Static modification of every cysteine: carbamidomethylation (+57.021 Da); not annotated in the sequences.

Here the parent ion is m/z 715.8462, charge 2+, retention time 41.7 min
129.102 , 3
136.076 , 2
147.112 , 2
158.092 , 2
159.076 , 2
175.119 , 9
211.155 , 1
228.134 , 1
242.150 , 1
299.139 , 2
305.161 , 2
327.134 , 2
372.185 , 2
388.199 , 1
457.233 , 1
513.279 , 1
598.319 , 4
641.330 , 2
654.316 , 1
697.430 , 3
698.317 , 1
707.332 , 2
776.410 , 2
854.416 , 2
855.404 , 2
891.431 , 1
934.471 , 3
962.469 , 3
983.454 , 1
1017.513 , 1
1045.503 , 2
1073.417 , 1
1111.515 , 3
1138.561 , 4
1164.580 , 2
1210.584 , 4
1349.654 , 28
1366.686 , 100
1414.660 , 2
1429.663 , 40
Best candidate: RVQEQYSAM[Oxidation]FR
ID confidence: high, 90%
Mods: oxidation on M9; Calculated mass: 1429.6772 Da; Precursor mass error: +0.4 ppm; Explained intensity: 15%; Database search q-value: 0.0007; Stretches of unproven order: R1-E4, Q5-S7, M9-F10
Assigned peaks:
| m/z | ion |
|---|---|
| 175.119 | y1 |
| 513.279 | b4 |
| 891.431 | b7 |
| 962.469 | b8 |
| 158.092 | y1-NH3 |
| 305.161 | y2-NH3 |
| 854.416 | y7-CH4SO |
| 983.454 | y8-CH4SO |
| 1111.515 | y9-CH4SO |
| 1210.584 | y10-CH4SO |
| 1045.503 | b9-CH4SO |
| 934.471 | a8 |
| 707.332 | prec-NH3++ |
| 136.076 | Imm-Y |

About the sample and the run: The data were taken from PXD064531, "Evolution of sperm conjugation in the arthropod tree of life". The sample: organism: Cuerna striata; material: spermatostyles (pooled from several males); extract: SDS-PAGE gel slice, in-gel tryptic digest; fraction: gel slice 3. Proteins were cut into peptides with trypsin. Note that the instrument was Orbitrap Fusion Lumos.